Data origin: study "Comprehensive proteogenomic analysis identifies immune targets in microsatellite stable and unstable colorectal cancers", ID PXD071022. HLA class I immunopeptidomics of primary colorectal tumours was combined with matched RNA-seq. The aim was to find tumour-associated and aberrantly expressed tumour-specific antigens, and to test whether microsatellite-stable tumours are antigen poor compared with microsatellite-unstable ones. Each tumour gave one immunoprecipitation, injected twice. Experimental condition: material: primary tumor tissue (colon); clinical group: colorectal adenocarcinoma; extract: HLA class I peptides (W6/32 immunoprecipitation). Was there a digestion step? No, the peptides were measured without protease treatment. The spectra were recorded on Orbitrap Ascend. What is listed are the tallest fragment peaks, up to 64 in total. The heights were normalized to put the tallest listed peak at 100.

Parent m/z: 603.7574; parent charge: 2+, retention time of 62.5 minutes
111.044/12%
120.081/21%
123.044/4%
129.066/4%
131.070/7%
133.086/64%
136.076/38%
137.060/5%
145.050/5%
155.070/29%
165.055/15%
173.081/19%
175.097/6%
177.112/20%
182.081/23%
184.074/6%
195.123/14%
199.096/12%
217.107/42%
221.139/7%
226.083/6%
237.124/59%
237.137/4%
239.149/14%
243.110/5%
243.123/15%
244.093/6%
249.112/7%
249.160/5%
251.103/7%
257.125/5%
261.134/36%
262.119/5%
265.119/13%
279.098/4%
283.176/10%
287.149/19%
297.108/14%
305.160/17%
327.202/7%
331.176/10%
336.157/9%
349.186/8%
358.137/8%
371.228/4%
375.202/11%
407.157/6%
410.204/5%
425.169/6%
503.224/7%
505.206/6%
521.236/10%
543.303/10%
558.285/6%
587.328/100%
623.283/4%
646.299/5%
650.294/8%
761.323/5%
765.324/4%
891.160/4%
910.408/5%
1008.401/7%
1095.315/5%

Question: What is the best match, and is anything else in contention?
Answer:
* TYAGQFNQDY - 99%

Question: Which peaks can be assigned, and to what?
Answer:
- 237.124: a2
- 136.076: Y immonium
- 182.081: y1
- 120.081: F immonium
- 297.108: y2
- 265.119: b2
- 521.236: b5
- 336.157: b3
- 358.137: int NQD
- 650.294: b6-H2O
- 503.224: b5-H2O
- 1008.401: b9-NH3
- 407.157: y3-H2O
- 425.169: y3
- 505.206: int FNQD
- 257.125: int AGQ
- 910.408: b8
- 279.098: y2-H2O
- 765.324: b7-NH3

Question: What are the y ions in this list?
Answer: y1, y2 and y3.

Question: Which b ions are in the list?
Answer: b2, b3, b5 and b8.

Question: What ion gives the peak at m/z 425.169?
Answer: The m/z 425.169 peak is y3, meaning the last 3 residues (QDY), charge 1+.

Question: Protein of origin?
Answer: Annexin A11 (ANXA11, P50995), residues 44 to 53.